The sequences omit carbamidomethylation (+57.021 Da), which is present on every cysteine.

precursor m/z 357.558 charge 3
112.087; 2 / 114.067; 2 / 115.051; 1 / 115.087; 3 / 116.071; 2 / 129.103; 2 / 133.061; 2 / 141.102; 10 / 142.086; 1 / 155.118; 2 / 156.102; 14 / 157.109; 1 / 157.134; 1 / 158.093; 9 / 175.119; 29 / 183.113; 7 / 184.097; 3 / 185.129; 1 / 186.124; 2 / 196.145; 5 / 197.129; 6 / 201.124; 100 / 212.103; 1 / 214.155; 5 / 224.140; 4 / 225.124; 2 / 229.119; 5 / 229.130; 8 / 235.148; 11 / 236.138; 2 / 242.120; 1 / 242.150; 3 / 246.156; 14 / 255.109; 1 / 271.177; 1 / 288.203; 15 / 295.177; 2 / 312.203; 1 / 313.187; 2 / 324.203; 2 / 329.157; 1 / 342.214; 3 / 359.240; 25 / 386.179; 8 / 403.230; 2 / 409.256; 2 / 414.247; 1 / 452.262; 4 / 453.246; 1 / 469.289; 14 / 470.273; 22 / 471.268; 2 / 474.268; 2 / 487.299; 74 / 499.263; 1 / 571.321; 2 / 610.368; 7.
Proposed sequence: VTNRLQALR (probable)
PTMs: none; Molecular formula: C45H83N17O13; Explained intensity: 70%; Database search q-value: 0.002; Measured neutral mass: 1069.652 Da; Termini: one end was not made by the enzyme; Residues whose order the peaks leave open: V1-T2, N3-R4
Annotation: {"112.09": "imm R-NH3", "157.11": "y1-H2O", "157.13": "internal AL-CO", "158.09": "y1-NH3", "175.12": "y1", "183.11": "b2-H2O", "185.13": "internal AL", "201.12": "b2", "214.16": "internal LQ-CO", "236.14": "b4 2+", "242.15": "internal LQ", "271.18": "y2-NH3", "288.20": "y2", "313.19": "internal LQA", "342.21": "y3-NH3", "359.24": "y3", "469.29": "y4-H2O", "470.27": "y4-NH3", "471.27": "b4", "487.30": "y4"}

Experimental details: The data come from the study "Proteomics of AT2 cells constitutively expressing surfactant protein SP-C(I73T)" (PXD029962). The sample material stems from Mus musculus. Sample conditions: strain: C57BL/6J; material: isolated lung alveolar type 2 cells; genotype: Sftpc I73T knock-in (I73T/CreERT). Digestion of the proteins employed trypsin. Precursors were fragmented using HCD; instrument: Q Exactive HF.